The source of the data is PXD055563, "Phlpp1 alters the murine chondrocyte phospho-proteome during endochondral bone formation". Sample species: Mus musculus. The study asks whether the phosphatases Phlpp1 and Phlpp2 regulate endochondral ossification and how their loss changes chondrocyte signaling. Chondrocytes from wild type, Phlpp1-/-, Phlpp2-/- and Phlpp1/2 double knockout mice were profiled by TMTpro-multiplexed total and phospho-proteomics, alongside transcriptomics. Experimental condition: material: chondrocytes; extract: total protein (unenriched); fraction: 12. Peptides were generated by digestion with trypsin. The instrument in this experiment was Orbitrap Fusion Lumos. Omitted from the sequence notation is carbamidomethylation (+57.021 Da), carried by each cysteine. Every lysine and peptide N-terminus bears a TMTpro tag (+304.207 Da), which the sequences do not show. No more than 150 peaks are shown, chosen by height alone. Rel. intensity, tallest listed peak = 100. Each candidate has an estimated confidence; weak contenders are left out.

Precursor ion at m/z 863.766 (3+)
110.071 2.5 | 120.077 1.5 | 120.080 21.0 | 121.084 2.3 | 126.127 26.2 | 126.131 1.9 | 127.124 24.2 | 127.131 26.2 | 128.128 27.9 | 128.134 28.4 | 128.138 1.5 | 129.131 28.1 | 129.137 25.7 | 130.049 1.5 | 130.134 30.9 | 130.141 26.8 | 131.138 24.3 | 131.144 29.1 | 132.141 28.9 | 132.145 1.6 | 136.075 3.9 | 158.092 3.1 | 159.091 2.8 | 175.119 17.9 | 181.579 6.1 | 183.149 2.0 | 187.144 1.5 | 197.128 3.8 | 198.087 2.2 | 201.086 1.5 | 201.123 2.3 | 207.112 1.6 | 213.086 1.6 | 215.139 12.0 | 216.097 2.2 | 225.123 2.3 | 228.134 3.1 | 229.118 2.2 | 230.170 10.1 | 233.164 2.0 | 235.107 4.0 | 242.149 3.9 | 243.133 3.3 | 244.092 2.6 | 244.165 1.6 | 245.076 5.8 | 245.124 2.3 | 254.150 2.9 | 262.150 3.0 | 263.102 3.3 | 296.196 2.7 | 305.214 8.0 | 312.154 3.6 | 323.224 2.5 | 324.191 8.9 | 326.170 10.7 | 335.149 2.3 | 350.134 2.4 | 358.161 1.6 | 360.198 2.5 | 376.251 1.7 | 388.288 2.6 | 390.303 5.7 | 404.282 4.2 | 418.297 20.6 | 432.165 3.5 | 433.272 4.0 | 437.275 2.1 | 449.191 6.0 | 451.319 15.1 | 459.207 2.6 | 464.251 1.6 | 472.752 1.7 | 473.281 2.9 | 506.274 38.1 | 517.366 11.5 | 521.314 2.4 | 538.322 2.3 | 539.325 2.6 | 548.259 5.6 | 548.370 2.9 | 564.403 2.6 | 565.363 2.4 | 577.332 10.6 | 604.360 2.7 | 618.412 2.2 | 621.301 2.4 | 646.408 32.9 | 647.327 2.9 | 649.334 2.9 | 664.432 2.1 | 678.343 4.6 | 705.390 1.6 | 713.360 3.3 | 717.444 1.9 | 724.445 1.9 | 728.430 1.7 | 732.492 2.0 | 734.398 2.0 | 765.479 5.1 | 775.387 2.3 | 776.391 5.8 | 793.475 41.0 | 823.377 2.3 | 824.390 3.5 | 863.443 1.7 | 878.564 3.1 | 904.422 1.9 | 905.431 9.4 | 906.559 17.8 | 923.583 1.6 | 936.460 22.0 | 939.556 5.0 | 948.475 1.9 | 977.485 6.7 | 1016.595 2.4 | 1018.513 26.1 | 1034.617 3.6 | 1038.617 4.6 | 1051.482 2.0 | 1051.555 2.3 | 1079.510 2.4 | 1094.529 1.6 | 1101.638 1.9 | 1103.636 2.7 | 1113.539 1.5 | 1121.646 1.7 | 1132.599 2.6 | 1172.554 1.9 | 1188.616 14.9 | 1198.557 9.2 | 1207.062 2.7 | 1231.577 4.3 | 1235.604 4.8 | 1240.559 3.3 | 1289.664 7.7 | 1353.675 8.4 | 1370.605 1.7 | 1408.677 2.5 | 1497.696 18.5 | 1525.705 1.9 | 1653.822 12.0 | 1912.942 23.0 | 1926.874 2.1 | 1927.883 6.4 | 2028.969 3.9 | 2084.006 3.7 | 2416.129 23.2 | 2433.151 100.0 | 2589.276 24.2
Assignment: QEDVSVQLEALDIMADMLSR + a sodium ion in place of a proton (+21.982 Da) (site open) [40%]
Assigned peaks: 126.127 = reporter ion | 126.131 = reporter ion | 127.124 = reporter ion | 127.131 = reporter ion | 128.128 = reporter ion | 128.134 = reporter ion | 128.138 = reporter ion | 129.131 = reporter ion | 129.137 = reporter ion | 130.134 = reporter ion | 130.141 = reporter ion | 131.138 = reporter ion | 131.144 = reporter ion | 132.141 = reporter ion | 132.145 = reporter ion | 158.092 = y1-NH3 | 175.119 = y1 | 245.124 = y2-NH3 | 262.150 = y2 | 305.214 = whole tag | 433.272 = b1 | 506.274 = y4 | 621.301 = y5 | 823.377 = y7 | 936.460 = y8 | 1051.482 = y9 | 1235.604 = y11 | 1408.677 = b10-NH3 | 1653.822 = b12 | 1912.942 = y17 | 2084.006 = b16 | 2589.276 = precursor